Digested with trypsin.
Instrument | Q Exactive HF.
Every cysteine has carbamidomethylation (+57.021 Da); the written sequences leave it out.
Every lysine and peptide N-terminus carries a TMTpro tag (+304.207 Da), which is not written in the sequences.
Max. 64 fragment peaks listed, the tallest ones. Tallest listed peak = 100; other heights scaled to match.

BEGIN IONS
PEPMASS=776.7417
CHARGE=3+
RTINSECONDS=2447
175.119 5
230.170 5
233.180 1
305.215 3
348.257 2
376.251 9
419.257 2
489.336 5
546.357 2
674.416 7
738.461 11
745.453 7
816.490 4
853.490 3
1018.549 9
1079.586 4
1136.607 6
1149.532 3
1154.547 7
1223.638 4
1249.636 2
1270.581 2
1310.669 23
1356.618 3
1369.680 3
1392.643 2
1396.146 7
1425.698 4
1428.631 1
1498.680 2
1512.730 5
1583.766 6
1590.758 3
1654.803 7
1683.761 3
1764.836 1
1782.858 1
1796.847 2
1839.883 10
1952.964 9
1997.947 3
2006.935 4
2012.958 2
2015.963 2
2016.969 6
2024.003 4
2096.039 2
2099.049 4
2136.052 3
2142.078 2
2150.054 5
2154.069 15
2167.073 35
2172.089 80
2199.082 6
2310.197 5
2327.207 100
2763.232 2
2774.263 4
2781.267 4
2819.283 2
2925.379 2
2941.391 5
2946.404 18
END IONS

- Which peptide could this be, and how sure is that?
  1. ALGQAASDSSGPEDMKR (near certain, 99%)

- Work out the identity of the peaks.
  y1 175.119
y3 738.461
y4 853.490
y6 1079.586
y7 1136.607
y8 1223.638
y9 1310.669
y10 1425.698
y11 1512.730
y12 1583.766
y13 1654.803
y14 1782.858
y15 1839.883
y16 1952.964
b1 376.251
b2 489.336
b3 546.357
b4 674.416
b5 745.453
b6 816.490
b8 1018.549
b11 1249.636
b14 1590.758
y14-H2O 1764.836
a1 348.257
whole tag 305.215

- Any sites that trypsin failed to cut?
  The sequence shows 1: after K16.

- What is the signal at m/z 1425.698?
  That's y10 at m/z 1425.698, in other words the last 10 residues (DSSGPEDMKR), charge 1+.